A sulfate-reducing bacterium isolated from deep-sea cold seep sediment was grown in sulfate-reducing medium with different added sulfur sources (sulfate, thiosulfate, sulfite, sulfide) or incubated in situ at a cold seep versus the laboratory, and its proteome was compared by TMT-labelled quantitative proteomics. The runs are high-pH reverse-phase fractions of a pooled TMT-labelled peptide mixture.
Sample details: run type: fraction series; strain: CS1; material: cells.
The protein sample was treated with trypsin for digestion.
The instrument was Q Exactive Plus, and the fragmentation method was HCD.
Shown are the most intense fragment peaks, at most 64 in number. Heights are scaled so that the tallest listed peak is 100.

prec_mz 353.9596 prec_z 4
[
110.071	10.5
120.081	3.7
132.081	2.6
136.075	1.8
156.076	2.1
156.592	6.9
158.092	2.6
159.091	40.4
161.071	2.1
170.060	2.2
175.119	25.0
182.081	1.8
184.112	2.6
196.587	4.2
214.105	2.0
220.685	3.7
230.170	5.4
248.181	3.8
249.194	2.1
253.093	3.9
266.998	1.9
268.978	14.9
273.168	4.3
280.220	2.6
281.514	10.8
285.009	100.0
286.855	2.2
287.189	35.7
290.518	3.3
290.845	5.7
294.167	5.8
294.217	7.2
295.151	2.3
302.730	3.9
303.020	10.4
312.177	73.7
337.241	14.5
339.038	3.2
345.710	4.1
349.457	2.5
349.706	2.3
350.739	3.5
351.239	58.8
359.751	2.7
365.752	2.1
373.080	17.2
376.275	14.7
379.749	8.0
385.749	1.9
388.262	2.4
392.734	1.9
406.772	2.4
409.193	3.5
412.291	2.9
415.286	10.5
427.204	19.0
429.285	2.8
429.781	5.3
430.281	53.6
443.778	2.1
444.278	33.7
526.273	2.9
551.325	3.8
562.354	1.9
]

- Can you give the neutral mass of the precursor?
  1411.809 Da [(m/z − 1.00728) × 4].

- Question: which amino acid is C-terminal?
  Arginine (R)

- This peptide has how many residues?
  Peptide length = 7 residues.

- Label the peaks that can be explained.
  175.119 -> y(1)+, 312.177 -> y(2)+, 156.592 -> y(2)++, 427.204 -> y(3)+, 214.105 -> y(3)++, 526.273 -> y(4)+, 294.217 -> b(1)++, 351.239 -> b(2)++, 444.278 -> b(3)++, 551.325 -> b(5)++, 158.092 -> y(1)-NH3+, 294.167 -> y(2)-H2O+, 295.151 -> y(2)-NH3+, 409.193 -> y(3)-H2O+, 349.457 -> p-H2O++++, 349.706 -> p-NH3++++, 253.093 -> internal-DH, 110.071 -> H immonium, 159.091 -> W immonium, 230.170 -> cleaved tag

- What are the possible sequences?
  [+229.1629]-K[+229.1629]NWVDHR
Posterior probability: 99%

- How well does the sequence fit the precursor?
  The calculated m/z equals 353.9595; accordingly, the error equals +0.2 ppm.

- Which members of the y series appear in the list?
  y1, y2, y3 and y4.

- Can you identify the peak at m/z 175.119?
  Identity of m/z 175.119: y(1)+ - the last residue (R), charge 1+.

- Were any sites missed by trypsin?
  1, after K1.